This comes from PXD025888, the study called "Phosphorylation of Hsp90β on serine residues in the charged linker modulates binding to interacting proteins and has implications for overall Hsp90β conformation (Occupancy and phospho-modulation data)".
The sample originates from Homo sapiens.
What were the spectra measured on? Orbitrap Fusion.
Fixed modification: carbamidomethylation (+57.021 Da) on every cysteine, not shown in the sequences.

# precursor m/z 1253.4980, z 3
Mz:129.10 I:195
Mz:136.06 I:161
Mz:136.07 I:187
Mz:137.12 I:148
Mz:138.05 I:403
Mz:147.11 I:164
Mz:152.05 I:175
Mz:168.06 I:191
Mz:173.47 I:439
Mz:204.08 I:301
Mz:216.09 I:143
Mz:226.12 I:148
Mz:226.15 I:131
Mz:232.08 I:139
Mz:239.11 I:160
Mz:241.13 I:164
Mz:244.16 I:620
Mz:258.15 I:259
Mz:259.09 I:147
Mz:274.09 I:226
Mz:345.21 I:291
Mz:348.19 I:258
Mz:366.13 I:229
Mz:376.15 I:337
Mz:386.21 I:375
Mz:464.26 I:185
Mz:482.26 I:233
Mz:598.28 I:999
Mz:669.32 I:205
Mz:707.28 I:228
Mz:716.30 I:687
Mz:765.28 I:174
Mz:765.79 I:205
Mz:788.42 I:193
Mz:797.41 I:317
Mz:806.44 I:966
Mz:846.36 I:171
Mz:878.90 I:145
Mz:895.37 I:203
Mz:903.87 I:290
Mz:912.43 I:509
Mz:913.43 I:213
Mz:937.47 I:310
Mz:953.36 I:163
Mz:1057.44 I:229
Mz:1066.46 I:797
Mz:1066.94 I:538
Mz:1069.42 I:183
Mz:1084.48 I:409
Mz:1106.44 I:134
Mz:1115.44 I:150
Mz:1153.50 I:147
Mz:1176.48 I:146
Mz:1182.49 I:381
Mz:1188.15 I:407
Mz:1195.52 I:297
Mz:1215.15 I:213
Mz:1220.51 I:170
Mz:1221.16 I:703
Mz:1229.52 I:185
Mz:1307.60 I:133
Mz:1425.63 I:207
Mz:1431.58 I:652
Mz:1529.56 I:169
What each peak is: {"b5": 598.28, "y7": 806.44, "b10-H2O": 1066.46, "b13-H3PO4++": 716.30, "b13-H3PO4": 1431.58, "y2": 244.16, "b8": 912.43, "b10": 1084.48, "b3": 386.21, "internal YDP": 376.15, "b7": 797.41, "y8": 937.47, "y3": 345.21, "b16-H3PO4++": 903.87, "b2": 258.15, "y4": 482.26, "b8 13C": 913.43, "y12": 1425.63, "b6": 669.32, "b13++ 13C": 765.79, "y1-H2O": 129.10, "y7-H2O": 788.42, "imm. Y": 136.07, "y4-H2O": 464.26, "b13++": 765.28, "b15-H3PO4++": 846.36, "b13": 1529.56, "y1": 147.11, "b2-NH3": 241.13, "internal HT": 239.11, "y18++": 1115.44, "internal QP": 226.12, "internal EE": 259.09, "b11-H3PO4": 1153.50, "y15-H3PO4++": 878.90, "y18-H2O++": 1106.44, "y11-NH3": 1307.60, "y2-H2O": 226.15}
First choice: TRQPDAKDGDS[Phospho]YDPYDFS[Phospho]DTEEEMPQVHTPK
Match confidence: fairly confident, 95%
Molecular formula: C153H226N40O65P2S
Cleavages seen: 15 of 30
Taxon: Homo sapiens
Neutral mass: 3757.472 Da